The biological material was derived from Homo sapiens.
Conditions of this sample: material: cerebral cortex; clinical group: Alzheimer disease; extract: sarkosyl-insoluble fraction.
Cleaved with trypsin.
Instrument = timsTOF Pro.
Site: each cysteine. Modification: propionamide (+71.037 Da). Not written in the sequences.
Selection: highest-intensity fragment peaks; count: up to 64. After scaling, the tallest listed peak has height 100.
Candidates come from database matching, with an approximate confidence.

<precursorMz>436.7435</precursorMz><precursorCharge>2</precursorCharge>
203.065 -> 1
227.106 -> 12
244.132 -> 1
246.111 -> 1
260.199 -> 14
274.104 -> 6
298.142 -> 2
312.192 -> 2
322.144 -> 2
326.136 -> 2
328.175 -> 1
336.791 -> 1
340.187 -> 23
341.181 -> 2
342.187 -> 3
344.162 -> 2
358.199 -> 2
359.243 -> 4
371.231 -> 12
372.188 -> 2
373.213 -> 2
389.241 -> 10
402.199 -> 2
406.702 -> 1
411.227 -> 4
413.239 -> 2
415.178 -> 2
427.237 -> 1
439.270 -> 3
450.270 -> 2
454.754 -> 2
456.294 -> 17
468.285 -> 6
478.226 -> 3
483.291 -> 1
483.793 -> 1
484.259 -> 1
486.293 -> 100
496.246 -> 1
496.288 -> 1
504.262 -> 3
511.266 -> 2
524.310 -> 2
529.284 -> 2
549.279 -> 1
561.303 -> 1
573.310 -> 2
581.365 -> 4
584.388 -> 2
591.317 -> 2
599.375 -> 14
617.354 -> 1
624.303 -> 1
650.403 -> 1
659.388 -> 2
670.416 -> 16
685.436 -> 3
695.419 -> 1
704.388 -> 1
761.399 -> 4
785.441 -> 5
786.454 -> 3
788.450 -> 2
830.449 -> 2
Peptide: SDAIPELK (confident)
Mods: none | Chemical formula: C38H65N9O14 | Intensity explained: 65% | From protein: Malate dehydrogenase, mitochondrial (MDH2, P40926) | Protein's organism: Homo sapiens | Order not shown by the fragments: L7-K8
Fragment annotation: 203.065 b2+; 246.111 a3+; 260.199 y2+; 274.104 b3+; 340.187 int IPE; 371.231 y3-H2O+; 389.241 y3+; 411.227 int AIPE; 468.285 y4-H2O+; 486.293 y4+; 581.365 y5-H2O+; 599.375 y5+; 670.416 y6+; 785.441 y7+